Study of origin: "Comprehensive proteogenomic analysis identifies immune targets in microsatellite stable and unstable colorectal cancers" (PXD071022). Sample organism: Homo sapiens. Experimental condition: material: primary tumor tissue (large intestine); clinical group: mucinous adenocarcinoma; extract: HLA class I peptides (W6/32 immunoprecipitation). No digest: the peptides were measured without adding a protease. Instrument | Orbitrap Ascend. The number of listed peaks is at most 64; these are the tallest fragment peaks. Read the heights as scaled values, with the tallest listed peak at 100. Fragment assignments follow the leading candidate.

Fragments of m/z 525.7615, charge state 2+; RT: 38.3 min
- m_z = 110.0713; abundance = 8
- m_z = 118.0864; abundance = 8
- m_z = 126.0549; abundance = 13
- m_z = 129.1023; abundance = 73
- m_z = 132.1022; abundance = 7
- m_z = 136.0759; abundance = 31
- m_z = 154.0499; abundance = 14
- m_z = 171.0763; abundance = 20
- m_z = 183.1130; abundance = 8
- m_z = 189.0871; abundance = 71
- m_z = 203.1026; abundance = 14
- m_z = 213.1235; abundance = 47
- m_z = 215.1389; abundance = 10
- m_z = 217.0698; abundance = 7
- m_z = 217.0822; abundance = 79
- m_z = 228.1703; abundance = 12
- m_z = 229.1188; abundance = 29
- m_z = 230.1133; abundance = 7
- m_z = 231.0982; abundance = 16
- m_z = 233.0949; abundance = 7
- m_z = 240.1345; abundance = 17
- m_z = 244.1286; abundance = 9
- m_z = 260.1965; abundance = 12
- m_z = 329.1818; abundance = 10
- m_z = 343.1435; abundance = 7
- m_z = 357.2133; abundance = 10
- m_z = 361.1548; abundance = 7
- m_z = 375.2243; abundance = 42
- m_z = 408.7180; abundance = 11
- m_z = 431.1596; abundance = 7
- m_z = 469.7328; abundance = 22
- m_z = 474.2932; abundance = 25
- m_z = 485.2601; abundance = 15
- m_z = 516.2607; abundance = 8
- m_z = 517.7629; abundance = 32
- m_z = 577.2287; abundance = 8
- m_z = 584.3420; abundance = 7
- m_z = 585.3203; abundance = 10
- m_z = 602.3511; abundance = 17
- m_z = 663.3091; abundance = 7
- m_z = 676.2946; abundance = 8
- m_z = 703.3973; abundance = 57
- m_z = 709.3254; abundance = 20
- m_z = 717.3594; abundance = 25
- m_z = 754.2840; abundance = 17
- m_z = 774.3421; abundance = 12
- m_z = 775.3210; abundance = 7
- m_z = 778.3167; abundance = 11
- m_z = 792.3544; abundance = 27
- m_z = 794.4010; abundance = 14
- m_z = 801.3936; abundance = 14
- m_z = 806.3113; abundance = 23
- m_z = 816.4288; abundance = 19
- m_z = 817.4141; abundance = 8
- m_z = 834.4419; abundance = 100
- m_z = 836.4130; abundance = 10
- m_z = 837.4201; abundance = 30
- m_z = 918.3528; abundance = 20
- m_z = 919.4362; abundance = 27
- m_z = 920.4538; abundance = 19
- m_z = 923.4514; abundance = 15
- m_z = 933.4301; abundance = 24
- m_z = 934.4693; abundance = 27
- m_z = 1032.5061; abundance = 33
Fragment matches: 118.0864 y(1), 375.2243 y(3), 474.2932 y(4), 602.3511 y(5), 703.3973 y(6), 834.4419 y(7), 217.0822 b(2), 577.2287 b(5), 676.2946 b(6), 933.4301 b(8), 229.1188 y(2)-H2O, 357.2133 y(3)-H2O, 584.3420 y(5)-H2O, 585.3203 y(5)-NH3, 816.4288 y(7)-H2O, 817.4141 y(7)-NH3, 408.7180 y(7)-H2O++, 431.1596 b(4)-H2O, 189.0871 a(2), 228.1703 int VK, 230.1133 int TQ, 233.0949 int MT, 329.1818 int TQV, 343.1435 int MTQ-H2O, 361.1548 int MTQ
Peptide: SEMTQVKEV
P(correct): 99%
Could also be: -
Calculated mass: 1049.5063 Da | Mass error: +2.0 ppm | Bond coverage: 6 of 8 | Measured neutral mass: 1049.508 Da | Order not shown by the fragments: S1-E2, K7-E8
Looks chimeric with: KENGFSEKI, 2+, precursor 526.28. Ions: 132.1022 y(1), 260.1965 y(2), 663.3091 b(6), 792.3544 b(7), 794.4010 y(7), 920.4538 b(8), 923.4514 y(8)